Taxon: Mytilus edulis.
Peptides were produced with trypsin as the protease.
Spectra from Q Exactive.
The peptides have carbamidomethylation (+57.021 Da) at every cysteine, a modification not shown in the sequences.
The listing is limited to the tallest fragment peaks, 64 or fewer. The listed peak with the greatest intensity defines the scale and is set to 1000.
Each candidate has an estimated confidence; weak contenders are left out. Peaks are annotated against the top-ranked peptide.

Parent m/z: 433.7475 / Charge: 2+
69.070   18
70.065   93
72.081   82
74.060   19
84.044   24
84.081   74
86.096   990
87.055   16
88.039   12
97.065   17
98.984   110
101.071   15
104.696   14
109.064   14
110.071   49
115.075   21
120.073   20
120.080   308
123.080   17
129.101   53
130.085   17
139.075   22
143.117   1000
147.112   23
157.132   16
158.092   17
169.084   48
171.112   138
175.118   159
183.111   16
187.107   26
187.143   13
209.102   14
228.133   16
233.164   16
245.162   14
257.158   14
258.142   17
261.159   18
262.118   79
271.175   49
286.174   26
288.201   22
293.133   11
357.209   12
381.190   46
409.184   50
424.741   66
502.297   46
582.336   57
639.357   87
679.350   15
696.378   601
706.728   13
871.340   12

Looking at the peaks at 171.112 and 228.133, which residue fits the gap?
The separation is 57.021, consistent with glycine (G) at residue mass 57.021.

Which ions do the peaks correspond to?
m/z 86.096: L/I immonium
m/z 120.080: F immonium
m/z 143.117: a2+
m/z 158.092: y1-NH3+
m/z 171.112: b2+
m/z 175.118: y1+
m/z 228.133: b3+
m/z 233.164: FI-CO internal
m/z 261.159: FI internal
m/z 262.118: GGF internal
m/z 271.175: y2-NH3+
m/z 288.201: y2+
m/z 409.184: GGFF internal
m/z 424.741: p-H2O++
m/z 582.336: y4+
m/z 639.357: y5+
m/z 679.350: y6-NH3+
m/z 696.378: y6+

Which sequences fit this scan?
GLGGFFIR, confident

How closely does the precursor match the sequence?
The calculated m/z comes out at 433.7478, for an error of -0.7 ppm.

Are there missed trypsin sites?
Missed cleavages: none.

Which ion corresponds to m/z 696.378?
The identity of the m/z 696.378 peak is y6+: the last 6 residues (GGFFIR), charge 1+.

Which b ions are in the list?
b2 and b3.